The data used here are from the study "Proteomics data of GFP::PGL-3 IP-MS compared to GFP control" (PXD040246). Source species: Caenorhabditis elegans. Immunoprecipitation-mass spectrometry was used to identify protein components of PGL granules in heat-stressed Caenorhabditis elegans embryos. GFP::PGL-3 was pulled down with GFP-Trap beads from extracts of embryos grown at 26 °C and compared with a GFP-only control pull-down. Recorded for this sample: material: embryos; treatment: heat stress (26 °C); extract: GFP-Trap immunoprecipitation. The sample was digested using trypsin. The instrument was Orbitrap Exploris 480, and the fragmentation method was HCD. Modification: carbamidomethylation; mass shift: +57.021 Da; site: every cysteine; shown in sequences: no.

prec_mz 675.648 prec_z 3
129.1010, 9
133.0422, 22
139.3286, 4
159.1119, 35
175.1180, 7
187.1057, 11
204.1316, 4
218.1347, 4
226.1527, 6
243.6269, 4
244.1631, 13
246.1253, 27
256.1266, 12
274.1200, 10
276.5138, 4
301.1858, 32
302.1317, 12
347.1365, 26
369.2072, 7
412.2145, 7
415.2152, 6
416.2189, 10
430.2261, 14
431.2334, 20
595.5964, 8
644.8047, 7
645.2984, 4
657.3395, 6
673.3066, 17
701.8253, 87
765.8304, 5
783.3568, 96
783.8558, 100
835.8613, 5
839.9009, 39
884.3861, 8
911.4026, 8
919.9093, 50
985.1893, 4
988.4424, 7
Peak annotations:
133.0422,C(cam) immonium
159.1119,a2+
175.1180,y1+
187.1057,b2+
246.1253,internal CL-CO
274.1200,internal CL
347.1365,b3+
644.8047,y11++
673.3066,y12++
701.8253,y13++
783.3568,y14++
783.8558,y14++ isotope
839.9009,y15++
911.4026,y16-NH3++
919.9093,y16++
988.4424,y8+
Rank 1: SVCLYGGGSRPEQVEACR (good, 90%)
Modified residues: only the fixed ones | Elemental formula: C82H133N27O29S2 | Theoretical neutral mass: 2023.9204 Da | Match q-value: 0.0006 | Protein's organism: Caenorhabditis elegans | Residues whose order the peaks leave open: S1-V2, G8-R10, P11-C17